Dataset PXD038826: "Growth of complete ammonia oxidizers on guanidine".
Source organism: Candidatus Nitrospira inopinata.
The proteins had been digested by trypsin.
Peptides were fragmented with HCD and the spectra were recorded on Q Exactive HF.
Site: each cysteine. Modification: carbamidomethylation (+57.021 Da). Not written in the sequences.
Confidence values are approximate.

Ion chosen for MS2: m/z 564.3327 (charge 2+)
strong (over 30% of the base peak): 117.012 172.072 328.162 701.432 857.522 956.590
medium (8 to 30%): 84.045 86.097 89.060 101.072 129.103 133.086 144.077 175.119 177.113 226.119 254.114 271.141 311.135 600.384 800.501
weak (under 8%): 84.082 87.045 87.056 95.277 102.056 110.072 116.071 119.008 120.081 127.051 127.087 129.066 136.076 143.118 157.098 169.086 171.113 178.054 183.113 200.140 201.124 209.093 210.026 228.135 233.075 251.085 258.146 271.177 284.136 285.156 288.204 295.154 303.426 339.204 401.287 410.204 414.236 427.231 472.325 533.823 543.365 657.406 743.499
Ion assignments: Imm-Q-NH3 (84.05), Imm-L/I (86.10), Imm-Q (101.07), int. GA (129.07), int. VG-CO (129.10), a1 (144.08), int. VG (157.10), b1 (172.07), y1 (175.12), int. VT-H2O (183.11), int. VT (201.12), b2-NH3 (254.11), int. GVT (258.15), b2 (271.14), y2-NH3 (271.18), y2 (288.20), b3-NH3 (311.14), b3 (328.16), y3 (401.29), b4-NH3 (410.20), b4 (427.23), y4 (472.33), y5 (543.37), y6 (600.38), y7 (701.43), y8 (800.50), y9 (857.52), y10 (956.59)
Matches:
* (+43.01)-QVGVTGAALLR (highly likely)
Calculated mass: 1126.6459 Da | Precursor mass error: +4.4 ppm | Intensity explained: 70% | Bonds covered: 10 of 10 | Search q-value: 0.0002 | Protein's organism: Candidatus Nitrospira | Observed mass: 1126.651 Da